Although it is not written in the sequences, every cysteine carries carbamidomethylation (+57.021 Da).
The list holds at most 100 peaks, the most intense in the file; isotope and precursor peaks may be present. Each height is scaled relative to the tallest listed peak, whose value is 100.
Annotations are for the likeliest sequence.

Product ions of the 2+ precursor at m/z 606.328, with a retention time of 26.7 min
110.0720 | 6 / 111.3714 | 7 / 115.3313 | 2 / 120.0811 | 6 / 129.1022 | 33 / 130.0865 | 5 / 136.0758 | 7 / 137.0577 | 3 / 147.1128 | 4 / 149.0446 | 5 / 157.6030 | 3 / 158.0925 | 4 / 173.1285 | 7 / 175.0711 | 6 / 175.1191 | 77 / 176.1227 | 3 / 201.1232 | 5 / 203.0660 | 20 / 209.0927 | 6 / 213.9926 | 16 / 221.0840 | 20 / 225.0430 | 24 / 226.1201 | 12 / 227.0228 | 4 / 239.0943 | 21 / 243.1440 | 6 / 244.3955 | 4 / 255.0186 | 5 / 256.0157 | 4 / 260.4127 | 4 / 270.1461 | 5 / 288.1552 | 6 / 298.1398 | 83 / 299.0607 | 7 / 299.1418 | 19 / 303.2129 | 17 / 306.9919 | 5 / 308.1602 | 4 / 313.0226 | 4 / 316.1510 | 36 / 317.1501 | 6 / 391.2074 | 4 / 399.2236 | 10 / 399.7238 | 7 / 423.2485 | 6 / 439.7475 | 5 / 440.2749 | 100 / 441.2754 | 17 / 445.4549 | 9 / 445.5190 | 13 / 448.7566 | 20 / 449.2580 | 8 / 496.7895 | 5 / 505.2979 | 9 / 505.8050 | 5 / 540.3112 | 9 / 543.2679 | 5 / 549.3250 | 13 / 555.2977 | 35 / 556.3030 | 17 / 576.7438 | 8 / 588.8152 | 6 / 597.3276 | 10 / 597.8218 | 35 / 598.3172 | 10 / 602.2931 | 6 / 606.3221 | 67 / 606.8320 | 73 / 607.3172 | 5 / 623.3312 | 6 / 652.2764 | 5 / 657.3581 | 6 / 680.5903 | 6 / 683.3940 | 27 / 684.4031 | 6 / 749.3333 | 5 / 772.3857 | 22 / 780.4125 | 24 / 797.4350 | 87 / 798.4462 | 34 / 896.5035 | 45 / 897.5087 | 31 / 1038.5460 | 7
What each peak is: 175.1191 is y1, 303.2129 is y2, 440.2749 is y3, 555.2977 is y4, 683.3940 is y5, 797.4350 is y6, 399.2236 is y6²⁺, 896.5035 is y7, 448.7566 is y7²⁺, 505.2979 is y8²⁺, 203.0660 is b2, 316.1510 is b3, 657.3581 is b6, 772.3857 is b7, 158.0925 is y1-NH3, 423.2485 is y3-NH3, 780.4125 is y6-NH3, 439.7475 is y7-H2O²⁺, 496.7895 is y8-NH3²⁺, 540.3112 is y9-NH3²⁺, 298.1398 is b3-H2O, 175.0711 is a2, 288.1552 is a3, 597.3276 is p-H2O²⁺, 597.8218 is p-NH3²⁺, 173.1285 is SI-CO internal, 201.1232 is SI internal, 243.1440 is NK internal, 110.0720 is immonium H, 176.1227 is y1 isotope, 299.1418 is b3-H2O isotope, 399.7238 is y6²⁺ isotope, 441.2754 is y3 isotope, 449.2580 is y7²⁺ isotope, 556.3030 is y4 isotope, 684.4031 is y5 isotope, 897.5087 is y7 isotope
Candidate: DSIVNKDHKR
Match confidence: firm
Modifications: none; Chemical formula: C50H86N18O17; Calculated monoisotopic mass: 1210.6418 Da; Share of listed intensity explained: 62%; Bond coverage: 8 of 9; Species: Homo sapiens

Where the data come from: The origin of the sample is Homo sapiens. The method of fragmentation was HCD.